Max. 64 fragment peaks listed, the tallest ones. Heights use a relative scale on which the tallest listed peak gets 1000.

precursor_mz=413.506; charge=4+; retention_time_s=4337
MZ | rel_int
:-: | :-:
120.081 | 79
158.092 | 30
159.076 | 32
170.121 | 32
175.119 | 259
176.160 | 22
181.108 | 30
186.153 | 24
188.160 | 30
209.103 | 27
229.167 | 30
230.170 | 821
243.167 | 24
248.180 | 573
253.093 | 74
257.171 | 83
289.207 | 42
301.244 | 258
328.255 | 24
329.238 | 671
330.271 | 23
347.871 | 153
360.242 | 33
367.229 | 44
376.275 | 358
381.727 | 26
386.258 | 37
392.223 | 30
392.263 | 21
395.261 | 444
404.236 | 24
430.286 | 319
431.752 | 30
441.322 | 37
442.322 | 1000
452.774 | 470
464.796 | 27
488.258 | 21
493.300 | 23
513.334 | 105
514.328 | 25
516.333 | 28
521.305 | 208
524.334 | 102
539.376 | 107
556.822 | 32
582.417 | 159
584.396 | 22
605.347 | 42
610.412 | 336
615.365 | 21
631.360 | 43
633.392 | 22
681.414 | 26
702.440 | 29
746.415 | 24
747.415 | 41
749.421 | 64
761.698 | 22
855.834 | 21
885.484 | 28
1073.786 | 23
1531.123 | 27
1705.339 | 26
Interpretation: (tmt)-VLPAHDASK(tmt)VR (confidence 99%)
Modified residues: a TMT 6/10/11-plex tag on the N-terminus and a TMT 6/10/11-plex tag on K9
Formula: C68[13C]8H129N19[15N]2O19
Matched intensity: 67%
From protein: Filamin-C (FLNC, Q14315)
Residues whose order the peaks leave open: A7-V10
Peak annotations: 158.09: y1-NH3, 159.08: internal AS, 175.12: y1, 181.11: internal AH-CO, 209.10: internal AH, 230.17: whole tag, 253.09: internal HD, 301.24: a1, 329.24: b1, 347.87: y7^3, 386.26: y5-H2O^2, 395.26: y5^2, 431.75: b6^2, 442.32: b2, 452.77: y6^2, 516.33: internal ASK(tmt), 521.31: y7^2, 539.38: b3, 556.82: y8^2, 582.42: a4, 605.35: y9^2, 610.41: b4, 631.36: internal DASK(tmt)

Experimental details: Species of origin: Homo sapiens. Sample conditions: material: lung tissue; clinical group: never-smoker lung adenocarcinoma without EGFR or ALK alteration; extract: tryptic peptides, high-pH reversed-phase fraction, global proteome; fraction: 12. Protease used: trypsin. Precursors were fragmented using HCD; instrument: Q Exactive.